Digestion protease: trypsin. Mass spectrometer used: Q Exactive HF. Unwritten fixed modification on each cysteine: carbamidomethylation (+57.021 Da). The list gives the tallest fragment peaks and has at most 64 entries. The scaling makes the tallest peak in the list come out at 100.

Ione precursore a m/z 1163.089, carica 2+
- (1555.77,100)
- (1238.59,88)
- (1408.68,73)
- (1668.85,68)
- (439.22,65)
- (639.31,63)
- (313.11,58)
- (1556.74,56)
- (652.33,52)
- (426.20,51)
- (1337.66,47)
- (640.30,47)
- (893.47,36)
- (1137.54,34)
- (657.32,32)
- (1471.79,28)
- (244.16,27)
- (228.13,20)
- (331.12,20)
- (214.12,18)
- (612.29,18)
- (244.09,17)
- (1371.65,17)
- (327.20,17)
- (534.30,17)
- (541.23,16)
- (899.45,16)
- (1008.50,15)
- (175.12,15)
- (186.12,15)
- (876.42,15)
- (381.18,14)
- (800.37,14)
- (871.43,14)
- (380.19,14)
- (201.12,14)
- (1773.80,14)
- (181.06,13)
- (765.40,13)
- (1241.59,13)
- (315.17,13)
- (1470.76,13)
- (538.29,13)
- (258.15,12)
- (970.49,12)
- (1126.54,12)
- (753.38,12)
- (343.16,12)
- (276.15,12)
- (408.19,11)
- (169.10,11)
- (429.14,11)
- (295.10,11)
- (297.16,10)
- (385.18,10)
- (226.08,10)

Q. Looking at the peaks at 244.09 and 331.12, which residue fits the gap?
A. The interval measures 87.03 and matches serine (S), residue mass 87.03.

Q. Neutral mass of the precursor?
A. 2324.163 Da, obtained as 2 × (m/z − 1.00728).

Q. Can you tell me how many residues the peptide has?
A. 20 residues long.

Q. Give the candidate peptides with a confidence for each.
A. ENSINVIFAVTEDQLNVYEK
Probability: 99%
Not ruled out: none

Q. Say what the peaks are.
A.
186.12,int(NV-CO)
201.12,int(SI)
214.12,int(NV)
226.08,b2-H2O
228.13,int(IN)
244.09,b2
258.15,y2-H2O
276.15,y2
297.16,int(NSI-H2O)
313.11,b3-H2O
315.17,int(NSI)
327.20,int(INV)
331.12,b3
426.20,b4-H2O
439.22,y3
538.29,y4
541.23,b5-NH3
639.31,b6-H2O
640.30,b6-NH3
652.33,y5
657.32,b6
753.38,b7-NH3
765.40,y6
893.47,y7
970.49,b9-H2O
1008.50,y8
1137.54,y9
1238.59,y10
1337.66,y11
1408.68,y12
1555.77,y13
1668.85,y14